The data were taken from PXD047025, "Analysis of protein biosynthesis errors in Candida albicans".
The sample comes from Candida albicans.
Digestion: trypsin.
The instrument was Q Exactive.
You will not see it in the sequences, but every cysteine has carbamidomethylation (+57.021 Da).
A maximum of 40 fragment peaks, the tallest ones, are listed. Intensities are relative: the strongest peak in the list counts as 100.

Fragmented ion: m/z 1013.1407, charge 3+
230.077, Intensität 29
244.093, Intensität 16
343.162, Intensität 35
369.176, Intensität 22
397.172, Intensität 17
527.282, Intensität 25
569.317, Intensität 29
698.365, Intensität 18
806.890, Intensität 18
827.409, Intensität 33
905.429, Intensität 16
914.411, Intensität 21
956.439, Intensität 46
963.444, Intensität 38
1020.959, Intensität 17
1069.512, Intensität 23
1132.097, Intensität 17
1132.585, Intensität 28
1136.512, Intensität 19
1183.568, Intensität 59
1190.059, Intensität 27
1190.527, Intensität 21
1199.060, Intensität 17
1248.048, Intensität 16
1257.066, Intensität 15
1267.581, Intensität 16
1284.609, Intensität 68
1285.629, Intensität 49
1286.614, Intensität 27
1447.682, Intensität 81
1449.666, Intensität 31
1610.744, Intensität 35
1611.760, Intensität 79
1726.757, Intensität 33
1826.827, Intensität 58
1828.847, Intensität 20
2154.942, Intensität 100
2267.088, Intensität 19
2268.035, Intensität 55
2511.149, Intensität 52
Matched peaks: 569.317 = y4 | 698.365 = y5 | 827.409 = y6 | 956.439 = y7 | 1069.512 = y8 | 1183.568 = y9 | 1284.609 = y10 | 1447.682 = y11 | 1610.744 = y12 | 1826.827 = y14 | 963.444 = y15++ | 1020.959 = y16++ | 2154.942 = y17 | 2268.035 = y18 | 2511.149 = y20 | 527.282 = b5 | 1267.581 = y10-NH3 | 1190.059 = y19-NH3++ | 397.172 = b4-NH3 | 230.077 = int. DN | 244.093 = int. DQ | 343.162 = int. LDN
Best match: ALDNLDQINDVTDYYTNIEEEHKER
Assignment confidence: confident
Elemental formula: C129H197N35O50
Monoisotopic mass: 3036.3949 Da
Explained intensity: 65%
Species: Candida albicans